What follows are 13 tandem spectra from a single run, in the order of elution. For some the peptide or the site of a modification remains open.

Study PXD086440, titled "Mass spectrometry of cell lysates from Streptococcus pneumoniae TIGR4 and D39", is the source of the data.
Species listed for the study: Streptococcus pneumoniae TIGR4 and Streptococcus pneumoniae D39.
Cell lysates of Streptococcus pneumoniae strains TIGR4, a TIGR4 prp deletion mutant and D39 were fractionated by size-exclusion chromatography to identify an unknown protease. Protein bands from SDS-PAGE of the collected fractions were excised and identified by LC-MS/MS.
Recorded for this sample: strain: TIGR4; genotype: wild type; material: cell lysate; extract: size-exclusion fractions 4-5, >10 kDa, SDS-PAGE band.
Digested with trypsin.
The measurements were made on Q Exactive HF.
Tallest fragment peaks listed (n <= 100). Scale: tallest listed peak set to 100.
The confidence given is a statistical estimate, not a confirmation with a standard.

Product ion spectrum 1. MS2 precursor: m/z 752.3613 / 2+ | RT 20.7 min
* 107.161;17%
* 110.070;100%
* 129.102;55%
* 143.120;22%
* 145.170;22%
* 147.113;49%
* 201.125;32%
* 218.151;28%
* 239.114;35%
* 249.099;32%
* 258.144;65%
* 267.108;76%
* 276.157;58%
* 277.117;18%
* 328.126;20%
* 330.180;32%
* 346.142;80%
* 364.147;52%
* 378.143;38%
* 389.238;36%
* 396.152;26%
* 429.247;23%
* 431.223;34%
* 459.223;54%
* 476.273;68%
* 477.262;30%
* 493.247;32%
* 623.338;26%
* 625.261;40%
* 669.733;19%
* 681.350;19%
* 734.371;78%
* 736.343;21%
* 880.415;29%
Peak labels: none made
Assignment: not identified

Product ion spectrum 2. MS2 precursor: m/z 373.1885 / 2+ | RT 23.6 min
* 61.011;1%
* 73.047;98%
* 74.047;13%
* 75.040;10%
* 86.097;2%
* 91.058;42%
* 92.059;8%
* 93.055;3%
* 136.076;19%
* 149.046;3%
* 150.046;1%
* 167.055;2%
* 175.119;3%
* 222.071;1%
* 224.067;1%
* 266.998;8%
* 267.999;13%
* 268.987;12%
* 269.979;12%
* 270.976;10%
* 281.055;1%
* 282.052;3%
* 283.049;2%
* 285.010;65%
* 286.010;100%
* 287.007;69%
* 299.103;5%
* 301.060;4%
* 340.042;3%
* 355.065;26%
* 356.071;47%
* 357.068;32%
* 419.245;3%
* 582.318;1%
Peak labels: none made
Assignment: unknown

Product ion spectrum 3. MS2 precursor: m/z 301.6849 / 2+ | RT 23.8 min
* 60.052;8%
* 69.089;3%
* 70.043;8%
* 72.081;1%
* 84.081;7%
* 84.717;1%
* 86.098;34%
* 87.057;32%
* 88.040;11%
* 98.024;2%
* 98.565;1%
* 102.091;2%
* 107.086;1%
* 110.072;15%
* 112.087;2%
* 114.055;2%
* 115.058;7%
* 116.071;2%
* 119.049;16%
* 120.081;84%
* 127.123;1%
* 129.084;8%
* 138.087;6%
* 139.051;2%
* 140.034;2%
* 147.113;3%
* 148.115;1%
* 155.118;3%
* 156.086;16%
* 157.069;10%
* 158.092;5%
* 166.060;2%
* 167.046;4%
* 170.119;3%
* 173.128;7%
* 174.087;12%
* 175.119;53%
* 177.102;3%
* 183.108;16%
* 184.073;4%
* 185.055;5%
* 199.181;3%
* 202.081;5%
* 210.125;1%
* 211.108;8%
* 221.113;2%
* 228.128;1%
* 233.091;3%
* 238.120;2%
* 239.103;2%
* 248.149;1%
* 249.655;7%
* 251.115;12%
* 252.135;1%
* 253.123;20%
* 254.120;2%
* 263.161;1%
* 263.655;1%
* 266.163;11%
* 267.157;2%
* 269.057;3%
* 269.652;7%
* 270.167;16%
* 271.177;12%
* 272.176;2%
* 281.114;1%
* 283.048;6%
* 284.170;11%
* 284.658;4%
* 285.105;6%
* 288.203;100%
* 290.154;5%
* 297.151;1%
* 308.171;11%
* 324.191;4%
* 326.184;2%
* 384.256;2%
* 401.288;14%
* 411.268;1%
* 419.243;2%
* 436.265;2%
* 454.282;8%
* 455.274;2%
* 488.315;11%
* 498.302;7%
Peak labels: none made
Assignment: no confident match

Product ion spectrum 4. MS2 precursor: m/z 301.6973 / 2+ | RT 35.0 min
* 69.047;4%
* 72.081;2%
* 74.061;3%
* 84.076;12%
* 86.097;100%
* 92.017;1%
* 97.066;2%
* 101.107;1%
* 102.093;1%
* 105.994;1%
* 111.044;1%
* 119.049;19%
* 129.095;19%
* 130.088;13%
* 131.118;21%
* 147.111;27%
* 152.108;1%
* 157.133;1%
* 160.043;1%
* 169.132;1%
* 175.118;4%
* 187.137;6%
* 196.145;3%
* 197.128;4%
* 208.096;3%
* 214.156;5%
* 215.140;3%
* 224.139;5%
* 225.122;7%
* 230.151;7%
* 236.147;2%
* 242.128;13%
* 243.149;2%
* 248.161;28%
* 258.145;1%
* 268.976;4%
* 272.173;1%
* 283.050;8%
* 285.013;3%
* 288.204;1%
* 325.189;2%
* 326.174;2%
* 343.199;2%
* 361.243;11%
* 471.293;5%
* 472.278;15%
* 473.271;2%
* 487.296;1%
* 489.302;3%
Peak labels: none made
Assignment: not identified

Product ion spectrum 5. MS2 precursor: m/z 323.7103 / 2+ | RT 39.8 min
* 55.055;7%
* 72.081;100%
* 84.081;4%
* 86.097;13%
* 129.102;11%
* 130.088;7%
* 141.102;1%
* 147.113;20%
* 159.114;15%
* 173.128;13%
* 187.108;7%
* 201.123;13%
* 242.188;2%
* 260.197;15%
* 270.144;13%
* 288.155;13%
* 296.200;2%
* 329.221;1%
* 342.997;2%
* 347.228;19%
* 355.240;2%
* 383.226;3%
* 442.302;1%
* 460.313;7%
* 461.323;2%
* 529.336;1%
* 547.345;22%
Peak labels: none made
Assignment: no reliable match

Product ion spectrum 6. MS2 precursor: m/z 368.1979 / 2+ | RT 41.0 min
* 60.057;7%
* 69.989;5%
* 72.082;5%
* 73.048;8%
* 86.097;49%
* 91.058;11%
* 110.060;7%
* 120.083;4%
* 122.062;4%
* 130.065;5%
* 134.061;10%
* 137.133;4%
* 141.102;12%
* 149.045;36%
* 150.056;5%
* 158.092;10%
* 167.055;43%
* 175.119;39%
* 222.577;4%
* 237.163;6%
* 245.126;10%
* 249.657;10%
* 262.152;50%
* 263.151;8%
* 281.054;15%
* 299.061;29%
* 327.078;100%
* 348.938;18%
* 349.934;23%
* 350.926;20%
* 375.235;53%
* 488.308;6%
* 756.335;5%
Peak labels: none made
Assignment: not identified

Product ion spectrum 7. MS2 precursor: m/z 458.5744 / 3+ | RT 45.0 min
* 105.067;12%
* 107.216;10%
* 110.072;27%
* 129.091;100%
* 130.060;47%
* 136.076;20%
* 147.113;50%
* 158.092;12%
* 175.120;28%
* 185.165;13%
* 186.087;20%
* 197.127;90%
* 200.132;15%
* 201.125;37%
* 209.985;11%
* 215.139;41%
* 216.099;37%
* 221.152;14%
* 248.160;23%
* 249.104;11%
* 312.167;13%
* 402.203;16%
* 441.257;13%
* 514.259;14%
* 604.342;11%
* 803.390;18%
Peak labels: none made
Assignment: unidentified

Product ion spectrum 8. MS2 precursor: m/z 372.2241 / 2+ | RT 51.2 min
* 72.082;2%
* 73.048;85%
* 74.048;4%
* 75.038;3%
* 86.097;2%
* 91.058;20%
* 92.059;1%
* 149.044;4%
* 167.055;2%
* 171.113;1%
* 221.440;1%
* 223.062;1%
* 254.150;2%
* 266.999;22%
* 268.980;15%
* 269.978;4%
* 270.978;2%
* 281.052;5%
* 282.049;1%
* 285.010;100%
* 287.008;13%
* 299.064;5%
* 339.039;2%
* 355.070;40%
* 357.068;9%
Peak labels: none made
Assignment: no reliable match

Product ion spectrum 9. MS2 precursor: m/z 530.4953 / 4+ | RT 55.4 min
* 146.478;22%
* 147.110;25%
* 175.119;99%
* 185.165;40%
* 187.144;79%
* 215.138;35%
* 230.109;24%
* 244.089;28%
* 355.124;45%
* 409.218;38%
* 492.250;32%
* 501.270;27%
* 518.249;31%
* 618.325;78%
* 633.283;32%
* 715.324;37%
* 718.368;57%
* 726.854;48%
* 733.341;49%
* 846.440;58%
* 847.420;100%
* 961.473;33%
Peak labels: none made
Assignment: no peptide assigned

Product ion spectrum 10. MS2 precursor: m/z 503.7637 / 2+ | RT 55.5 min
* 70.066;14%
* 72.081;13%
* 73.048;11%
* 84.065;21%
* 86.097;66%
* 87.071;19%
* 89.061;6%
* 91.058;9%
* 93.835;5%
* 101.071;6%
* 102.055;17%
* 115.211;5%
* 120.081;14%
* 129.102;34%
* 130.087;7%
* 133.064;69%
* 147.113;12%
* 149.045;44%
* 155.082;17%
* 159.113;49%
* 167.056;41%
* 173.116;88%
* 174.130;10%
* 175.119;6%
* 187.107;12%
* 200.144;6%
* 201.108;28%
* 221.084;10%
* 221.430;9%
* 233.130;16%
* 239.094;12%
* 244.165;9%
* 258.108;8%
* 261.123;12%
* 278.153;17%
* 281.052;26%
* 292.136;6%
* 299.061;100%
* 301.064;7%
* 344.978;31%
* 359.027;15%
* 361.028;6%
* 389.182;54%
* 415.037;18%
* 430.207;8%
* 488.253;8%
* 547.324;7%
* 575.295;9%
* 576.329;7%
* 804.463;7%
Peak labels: none made
Assignment: no reliable match

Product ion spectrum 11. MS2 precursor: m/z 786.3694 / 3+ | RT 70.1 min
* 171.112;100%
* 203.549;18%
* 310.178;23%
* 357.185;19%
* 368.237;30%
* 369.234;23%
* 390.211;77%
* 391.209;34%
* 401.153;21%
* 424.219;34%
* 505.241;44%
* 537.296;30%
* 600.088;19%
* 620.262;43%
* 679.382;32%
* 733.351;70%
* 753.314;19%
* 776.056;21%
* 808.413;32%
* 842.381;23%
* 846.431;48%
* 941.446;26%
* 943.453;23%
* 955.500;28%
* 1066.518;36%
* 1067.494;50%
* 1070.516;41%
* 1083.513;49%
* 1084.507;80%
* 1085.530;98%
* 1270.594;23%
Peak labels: none made
Assignment: none found

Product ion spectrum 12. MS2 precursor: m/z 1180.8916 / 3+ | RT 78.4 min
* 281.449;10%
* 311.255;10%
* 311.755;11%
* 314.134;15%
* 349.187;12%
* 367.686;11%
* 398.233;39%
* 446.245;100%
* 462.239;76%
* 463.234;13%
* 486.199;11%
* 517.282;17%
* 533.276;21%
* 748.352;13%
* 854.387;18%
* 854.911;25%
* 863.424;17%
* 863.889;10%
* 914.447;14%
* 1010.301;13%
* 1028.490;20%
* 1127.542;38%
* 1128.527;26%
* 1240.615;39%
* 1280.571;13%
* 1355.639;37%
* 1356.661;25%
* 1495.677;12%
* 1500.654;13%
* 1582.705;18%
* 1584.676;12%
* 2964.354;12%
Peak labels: none made
Assignment: none found

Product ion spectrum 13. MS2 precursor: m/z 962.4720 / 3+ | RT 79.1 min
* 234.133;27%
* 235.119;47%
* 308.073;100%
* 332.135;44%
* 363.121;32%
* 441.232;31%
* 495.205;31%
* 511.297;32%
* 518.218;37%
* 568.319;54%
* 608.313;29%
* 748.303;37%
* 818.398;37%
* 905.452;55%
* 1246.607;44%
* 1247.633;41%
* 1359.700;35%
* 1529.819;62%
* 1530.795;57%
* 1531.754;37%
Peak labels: none made
Assignment: no reliable match
Several fragments fit a peptide of similar m/z: M[+15.9949]C[+57.0215]PIETPEGPNIGLINNLSSYGHLNK/3 at m/z 962.14, with b2 308.073, y4 511.297, y5 568.319, b6 748.303, y8 905.452, y12 1359.700